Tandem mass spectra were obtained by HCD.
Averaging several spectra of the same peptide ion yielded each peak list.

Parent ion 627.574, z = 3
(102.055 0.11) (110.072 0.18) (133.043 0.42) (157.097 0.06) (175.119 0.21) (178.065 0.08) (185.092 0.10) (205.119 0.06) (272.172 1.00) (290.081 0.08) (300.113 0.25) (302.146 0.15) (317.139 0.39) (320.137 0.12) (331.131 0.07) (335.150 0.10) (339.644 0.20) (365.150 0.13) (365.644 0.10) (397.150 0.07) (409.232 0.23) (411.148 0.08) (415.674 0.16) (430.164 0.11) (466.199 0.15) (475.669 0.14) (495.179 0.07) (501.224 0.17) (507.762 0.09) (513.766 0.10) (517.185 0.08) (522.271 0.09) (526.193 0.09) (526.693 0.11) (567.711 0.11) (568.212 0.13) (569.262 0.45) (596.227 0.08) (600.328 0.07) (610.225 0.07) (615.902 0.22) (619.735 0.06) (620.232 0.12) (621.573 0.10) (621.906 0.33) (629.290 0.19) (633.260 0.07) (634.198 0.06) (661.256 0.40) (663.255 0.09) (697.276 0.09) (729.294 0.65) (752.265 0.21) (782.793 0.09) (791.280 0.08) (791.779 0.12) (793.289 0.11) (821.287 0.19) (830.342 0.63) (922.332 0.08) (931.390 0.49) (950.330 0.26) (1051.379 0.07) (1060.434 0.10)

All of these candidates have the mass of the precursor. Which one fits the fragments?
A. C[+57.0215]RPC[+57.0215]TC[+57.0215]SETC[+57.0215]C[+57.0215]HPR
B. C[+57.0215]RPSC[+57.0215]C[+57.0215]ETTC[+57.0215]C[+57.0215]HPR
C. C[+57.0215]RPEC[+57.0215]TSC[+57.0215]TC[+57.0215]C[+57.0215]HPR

Answer: B
Looking at matched b and y ions, we get 14 for A, 23 for B and 13 for C.

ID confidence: 99%
Assigned peaks: imm(E) (102.06) | imm(H) (110.07) | a1 (133.04) | int PS-CO (157.10) | y1 (175.12) | int PS (185.09) | y3++ (205.12) | y2 (272.17) | int C[+57.0215]E (290.08) | b2-NH3 (300.11) | b2 (317.14) | b5++ (331.13) | y5++ (365.15) | y3 (409.23) | b6++ (411.15) | y6++ (415.67) | y7++ (466.20) | b7++ (475.67) | b4 (501.22) | b8-H2O++ (517.19) | b8++ (526.19) | b8++ isotope (526.69) | b9-H2O++ (567.71) | b9-H2O++ isotope (568.21) | y4 (569.26) | precursor-H2O+++ (621.57) | precursor-NH3+++ (621.91) | a5 (633.26) | int PSC[+57.0215]C[+57.0215]E (634.20) | b5 (661.26) | y5 (729.29) | y12++ (782.79) | a6 (793.29) | b6 (821.29) | y6 (830.34) | a7 (922.33) | y7 (931.39) | b7 (950.33) | b8 (1051.38) | y8 (1060.43)